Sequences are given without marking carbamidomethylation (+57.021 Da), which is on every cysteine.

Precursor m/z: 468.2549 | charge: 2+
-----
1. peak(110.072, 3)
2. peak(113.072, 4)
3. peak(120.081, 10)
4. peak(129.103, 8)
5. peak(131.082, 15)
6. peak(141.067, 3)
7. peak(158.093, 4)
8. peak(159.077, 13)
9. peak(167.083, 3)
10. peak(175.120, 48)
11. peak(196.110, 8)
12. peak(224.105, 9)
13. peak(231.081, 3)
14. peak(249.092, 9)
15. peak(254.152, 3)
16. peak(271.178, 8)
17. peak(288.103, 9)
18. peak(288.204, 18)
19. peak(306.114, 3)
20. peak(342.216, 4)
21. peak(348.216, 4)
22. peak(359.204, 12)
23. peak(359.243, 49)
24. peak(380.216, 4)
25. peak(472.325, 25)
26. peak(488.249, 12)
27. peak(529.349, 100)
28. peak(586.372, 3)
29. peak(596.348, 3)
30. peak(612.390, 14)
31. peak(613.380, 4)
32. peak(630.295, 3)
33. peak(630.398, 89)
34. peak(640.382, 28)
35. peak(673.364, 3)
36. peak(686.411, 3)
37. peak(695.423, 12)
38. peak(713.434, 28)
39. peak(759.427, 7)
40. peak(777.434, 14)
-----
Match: GTM(ox)TGLALR
Reliability: 99%
PTMs: oxidation on M3
Molecular formula: C38H70N12O13S
Monoisotopic mass: 934.4906 Da
Precursor mass error: +5.0 ppm
Bonds covered: 7 of 8
Source protein: Matrilin-4 (MATN4, O95460)
Residues: 462-470
Organism: Homo sapiens
Precursor neutral mass: 934.495 Da
Stretches of unproven order: G1-T2
Annotated peaks:
131.082 → a2
141.067 → b2-H2O
158.093 → y1-NH3
159.077 → b2
175.120 → y1
231.081 → internal TM(ox)-H2O
249.092 → internal TM(ox)
271.178 → y2-NH3
288.103 → b3-H2O
288.204 → y2
306.114 → b3
342.216 → y3-NH3
359.243 → y3
380.216 → y7-H2O++
472.325 → y4
529.349 → y5
612.390 → y6-H2O
630.295 → b7-H2O
630.398 → y6
713.434 → y7-CH4SO
759.427 → y7-H2O
777.434 → y7

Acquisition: The specimen is from Homo sapiens. Proteolytic enzyme: trypsin. Fragmentation: HCD.